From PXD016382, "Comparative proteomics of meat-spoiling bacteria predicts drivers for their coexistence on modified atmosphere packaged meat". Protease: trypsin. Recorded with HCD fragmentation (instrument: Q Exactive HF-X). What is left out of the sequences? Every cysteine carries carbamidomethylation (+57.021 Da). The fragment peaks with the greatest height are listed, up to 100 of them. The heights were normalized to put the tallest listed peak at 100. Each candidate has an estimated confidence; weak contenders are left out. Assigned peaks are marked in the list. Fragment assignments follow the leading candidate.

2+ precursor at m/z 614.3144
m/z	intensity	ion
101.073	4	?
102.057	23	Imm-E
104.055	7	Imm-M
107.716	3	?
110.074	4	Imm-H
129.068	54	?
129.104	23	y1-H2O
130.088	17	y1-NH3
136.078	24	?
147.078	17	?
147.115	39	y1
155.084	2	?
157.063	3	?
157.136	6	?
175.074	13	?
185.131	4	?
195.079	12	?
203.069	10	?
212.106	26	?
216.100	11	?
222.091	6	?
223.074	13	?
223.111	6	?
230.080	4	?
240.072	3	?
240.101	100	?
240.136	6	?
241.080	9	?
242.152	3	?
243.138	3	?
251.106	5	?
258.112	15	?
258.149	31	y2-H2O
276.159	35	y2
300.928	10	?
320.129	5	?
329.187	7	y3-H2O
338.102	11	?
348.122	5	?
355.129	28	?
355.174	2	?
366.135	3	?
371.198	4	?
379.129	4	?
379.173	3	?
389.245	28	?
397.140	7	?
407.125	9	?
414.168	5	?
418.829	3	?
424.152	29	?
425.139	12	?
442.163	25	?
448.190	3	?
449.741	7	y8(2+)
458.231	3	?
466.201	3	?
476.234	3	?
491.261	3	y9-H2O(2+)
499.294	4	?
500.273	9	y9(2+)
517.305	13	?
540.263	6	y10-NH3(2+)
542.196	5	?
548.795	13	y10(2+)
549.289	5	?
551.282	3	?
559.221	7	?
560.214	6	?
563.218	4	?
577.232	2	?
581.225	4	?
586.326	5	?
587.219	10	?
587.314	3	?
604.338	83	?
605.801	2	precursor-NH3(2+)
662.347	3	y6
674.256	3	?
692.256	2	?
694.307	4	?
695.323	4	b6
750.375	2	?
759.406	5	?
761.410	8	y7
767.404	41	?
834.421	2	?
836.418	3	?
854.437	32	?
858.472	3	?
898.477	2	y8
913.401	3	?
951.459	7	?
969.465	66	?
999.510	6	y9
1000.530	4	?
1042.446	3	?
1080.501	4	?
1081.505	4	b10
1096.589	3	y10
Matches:
#1 MPTHVEVSAEK | secure, 99%
Modified residues: none
Calculated mass: 1226.5965 Da
Precursor mass error: +14.4 ppm
Bonds covered: 8 of 10
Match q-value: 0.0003
From protein: mRNA interferase (RAK27_03070, A0AAW9K1G9)
Residues: 55-65
Organism: Carnobacterium maltaromaticum
Precursor neutral mass: 1226.614 Da
Looks chimeric with: EQDSYSQIEK/2 at m/z 613.79, with 258.112 b2 | 389.245 y3 | 517.305 y4 | 604.338 y5 | 767.404 y6 | 854.437 y7 | 969.465 y8